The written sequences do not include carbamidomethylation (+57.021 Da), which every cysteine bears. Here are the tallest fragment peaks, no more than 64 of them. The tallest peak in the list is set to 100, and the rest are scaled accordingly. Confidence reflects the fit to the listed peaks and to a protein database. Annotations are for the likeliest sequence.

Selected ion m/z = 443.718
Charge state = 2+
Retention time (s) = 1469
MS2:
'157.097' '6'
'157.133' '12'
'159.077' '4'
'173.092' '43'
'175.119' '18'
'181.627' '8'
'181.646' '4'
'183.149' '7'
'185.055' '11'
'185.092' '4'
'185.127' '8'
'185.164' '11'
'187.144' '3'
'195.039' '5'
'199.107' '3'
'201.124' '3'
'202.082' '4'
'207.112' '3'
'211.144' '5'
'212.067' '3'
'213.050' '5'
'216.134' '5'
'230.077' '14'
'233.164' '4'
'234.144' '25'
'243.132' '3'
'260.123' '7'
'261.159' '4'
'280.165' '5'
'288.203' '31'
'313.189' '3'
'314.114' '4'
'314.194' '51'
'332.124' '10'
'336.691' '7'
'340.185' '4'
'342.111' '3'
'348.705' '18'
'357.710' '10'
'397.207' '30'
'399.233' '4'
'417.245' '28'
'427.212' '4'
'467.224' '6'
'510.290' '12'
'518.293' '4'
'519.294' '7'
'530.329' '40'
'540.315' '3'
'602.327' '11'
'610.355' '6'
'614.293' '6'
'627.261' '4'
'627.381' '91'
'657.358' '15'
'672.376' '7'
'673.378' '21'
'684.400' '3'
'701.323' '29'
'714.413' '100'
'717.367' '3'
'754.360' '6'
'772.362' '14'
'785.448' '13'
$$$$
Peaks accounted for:
234.144,y2
397.207,y3
510.290,y4
657.358,y5
230.077,b2
216.134,y2-H2O
212.067,b2-H2O
213.050,b2-NH3
202.082,a2
Likeliest peptide: DNFLYSK [very likely]
Monoisotopic mass: 885.4232 Da; Intensity explained: 13%; Cleavages seen: 4 of 6; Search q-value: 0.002; Species: Saccharomyces cerevisiae; Observed mass: 885.421 Da; Order taken from the database: D1-N2, S6-K7
Looks chimeric with: TASPLELR, charge 2, m/z 443.75; its peaks: b2 173.092, y1 175.119, b3 260.123, y2 288.203, y3 417.245, y4 530.329, y5 627.381, y6 714.413, y7 785.448

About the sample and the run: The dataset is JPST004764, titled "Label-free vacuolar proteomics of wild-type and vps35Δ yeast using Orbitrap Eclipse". The sample under study is from Saccharomyces cerevisiae. Recorded for this sample: strain: BY4741; material: isolated vacuoles; genotype: wild type; time: stationary phase. The sample was digested using trypsin. Spectra were acquired by HCD fragmentation; the instrument was Orbitrap Eclipse.